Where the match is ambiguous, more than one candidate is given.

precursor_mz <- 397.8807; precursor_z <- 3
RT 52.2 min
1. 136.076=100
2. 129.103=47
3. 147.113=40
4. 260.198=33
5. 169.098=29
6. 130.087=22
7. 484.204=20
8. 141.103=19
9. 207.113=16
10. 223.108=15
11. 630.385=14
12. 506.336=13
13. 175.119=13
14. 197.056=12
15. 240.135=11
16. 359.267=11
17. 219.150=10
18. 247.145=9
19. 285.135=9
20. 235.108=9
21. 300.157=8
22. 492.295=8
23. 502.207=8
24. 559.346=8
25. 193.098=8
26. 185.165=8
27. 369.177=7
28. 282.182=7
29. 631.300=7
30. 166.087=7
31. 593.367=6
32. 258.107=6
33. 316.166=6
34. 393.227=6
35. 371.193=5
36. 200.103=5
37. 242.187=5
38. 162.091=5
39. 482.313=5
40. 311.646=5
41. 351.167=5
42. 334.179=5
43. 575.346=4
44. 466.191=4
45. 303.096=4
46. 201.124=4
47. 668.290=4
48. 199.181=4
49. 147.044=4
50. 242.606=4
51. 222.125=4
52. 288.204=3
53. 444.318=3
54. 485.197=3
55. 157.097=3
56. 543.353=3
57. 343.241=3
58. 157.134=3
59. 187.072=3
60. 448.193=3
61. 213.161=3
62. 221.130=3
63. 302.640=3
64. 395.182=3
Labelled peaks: 147.113 is y1; 260.198 is y2; 359.267 is y3; 506.336 is y4; 593.367 is y5; 129.103 is y1-H2O; 130.087 is y1-NH3; 242.187 is y2-H2O; 240.135 is b2-H2O; 369.177 is b3-H2O; 484.204 is b4-H2O; 242.606 is b4-H2O²⁺; 668.290 is b6-H2O; 316.166 is int SFV-H2O; 334.179 is int SFV
Best candidate: EKEDPSFVLK (0.99)
PTMs: none | Precursor mass error: +1.6 ppm | Protein: Vitellogenin domain-containing protein (101743290, A0A8R2M810) | Measured neutral mass: 1190.620 Da | Residues whose order the peaks leave open: E1-P5

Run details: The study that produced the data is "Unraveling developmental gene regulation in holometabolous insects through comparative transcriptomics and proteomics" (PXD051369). Species: Bombyx mori. Sample details: material: whole animal; time: pupa, day 3 post-pupation; stage: pupa. enzyme=trypsin. Data were collected with HCD fragmentation on Orbitrap Exploris 480.